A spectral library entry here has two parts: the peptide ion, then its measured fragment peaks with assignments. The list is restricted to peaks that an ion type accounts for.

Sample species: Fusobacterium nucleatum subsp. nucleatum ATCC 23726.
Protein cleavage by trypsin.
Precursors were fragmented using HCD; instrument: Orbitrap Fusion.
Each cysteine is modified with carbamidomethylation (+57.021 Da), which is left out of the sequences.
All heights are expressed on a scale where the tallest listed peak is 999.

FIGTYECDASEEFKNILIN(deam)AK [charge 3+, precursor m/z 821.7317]
	200.1385 / 65 [y2-H2O]
	201.1239 / 109 [y2-NH3]
	218.1502 / 470 [y2]
	233.1653 / 999 [a2]
	237.1241 / 51 [int TY-CO]
	261.1608 / 206 [b2]
	265.1198 / 54 [int TY]
	293.1124 / 76 [int YE]
	300.1565 / 112 [int IN(deam)A]
	318.1872 / 64 [b3]
	333.1784 / 463 [y3]
	446.2646 / 163 [y4]
	559.3510 / 102 [y5]
	786.4739 / 69 [y7]
	1022.9908 / 53 [y17(2+)]
	1061.6226 / 63 [y9]
	1102.0144 / 62 [y19(2+)]
	1190.6595 / 70 [y10]
	1406.7327 / 62 [y12]
Estimated probability: 0.99